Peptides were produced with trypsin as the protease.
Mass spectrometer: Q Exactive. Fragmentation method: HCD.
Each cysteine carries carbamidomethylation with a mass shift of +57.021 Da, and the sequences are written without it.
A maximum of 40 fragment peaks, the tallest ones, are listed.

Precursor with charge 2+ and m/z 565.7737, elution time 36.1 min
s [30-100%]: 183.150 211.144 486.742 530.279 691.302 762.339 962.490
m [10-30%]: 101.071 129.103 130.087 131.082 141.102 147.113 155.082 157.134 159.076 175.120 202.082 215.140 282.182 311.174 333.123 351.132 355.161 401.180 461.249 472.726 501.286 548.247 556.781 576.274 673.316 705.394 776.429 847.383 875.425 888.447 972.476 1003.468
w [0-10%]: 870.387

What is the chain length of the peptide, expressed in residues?
11 residues in total.

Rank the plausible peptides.
#1 SAPLAN(deam)DSQAR (high)

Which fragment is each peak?
Imm-Q (101.071), a2+ (131.082), b2+ (159.076), y1+ (175.120), int(APL) (282.182), y4+ (461.249), y9++ (486.742), y5+ (576.274), y6+ (691.302), y7+ (762.339), y8+ (875.425), y9+ (972.476)

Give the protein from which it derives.
Phosphatidylinositol 5-phosphate 4-kinase type-2 alpha (PIP4K2A, Q5F356, Gallus gallus), residues 118 to 128.